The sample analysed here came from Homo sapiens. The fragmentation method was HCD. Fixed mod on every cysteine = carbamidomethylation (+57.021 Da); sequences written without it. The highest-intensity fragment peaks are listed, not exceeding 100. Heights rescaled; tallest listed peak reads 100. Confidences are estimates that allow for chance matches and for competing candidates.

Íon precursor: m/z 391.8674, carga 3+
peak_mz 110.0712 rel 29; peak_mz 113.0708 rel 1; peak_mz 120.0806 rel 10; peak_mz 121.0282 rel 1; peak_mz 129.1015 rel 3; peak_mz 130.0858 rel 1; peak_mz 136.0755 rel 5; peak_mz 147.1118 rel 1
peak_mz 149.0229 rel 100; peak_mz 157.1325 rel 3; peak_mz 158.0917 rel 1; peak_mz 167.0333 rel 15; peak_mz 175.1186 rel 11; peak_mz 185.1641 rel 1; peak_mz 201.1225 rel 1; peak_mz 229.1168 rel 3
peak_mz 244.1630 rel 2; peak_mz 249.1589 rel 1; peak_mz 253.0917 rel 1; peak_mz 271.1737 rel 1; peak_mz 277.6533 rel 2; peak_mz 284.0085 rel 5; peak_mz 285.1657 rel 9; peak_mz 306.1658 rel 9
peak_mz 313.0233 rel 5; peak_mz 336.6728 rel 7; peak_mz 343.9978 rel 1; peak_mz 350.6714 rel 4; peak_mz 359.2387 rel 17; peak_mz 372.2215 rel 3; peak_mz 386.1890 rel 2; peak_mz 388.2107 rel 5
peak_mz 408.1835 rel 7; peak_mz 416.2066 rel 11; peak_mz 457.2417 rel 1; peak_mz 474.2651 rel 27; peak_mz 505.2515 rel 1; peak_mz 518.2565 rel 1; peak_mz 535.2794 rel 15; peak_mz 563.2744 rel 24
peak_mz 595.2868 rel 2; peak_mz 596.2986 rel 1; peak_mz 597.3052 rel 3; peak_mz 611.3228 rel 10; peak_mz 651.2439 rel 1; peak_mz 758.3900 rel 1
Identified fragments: 110.0712 -> imm. H | 474.2651 -> y4 | 563.2744 -> b4 | 359.2387 -> y3 | 535.2794 -> a4 | 416.2066 -> b3 | 175.1186 -> y1 | 611.3228 -> y5 | 120.0806 -> imm. F | 306.1658 -> y5^2+ | 285.1657 -> b2 | 408.1835 -> b6^2+ | 388.2107 -> a3 | 350.6714 -> b5^2+ | 386.1890 -> prec-NH3^3+ | 758.3900 -> y6 | 271.1737 -> y2-NH3 | 158.0917 -> y1-NH3 | 253.0917 -> HD internal | 457.2417 -> y4-NH3
Candidates: {"RQMFHDALR": "99%"}
PTMs: none; Elemental formula: C50H80N18O13S; Error: -5.9 ppm; Backbone bonds with an ion: 6 of 8; Source protein: Interferon regulatory factor 2-binding protein 1 (IRF2BP1, Q8IU81); Protein positions: 294-302; Neutral mass: 1172.580 Da; Stretches of unproven order: R1-Q2, A7-L8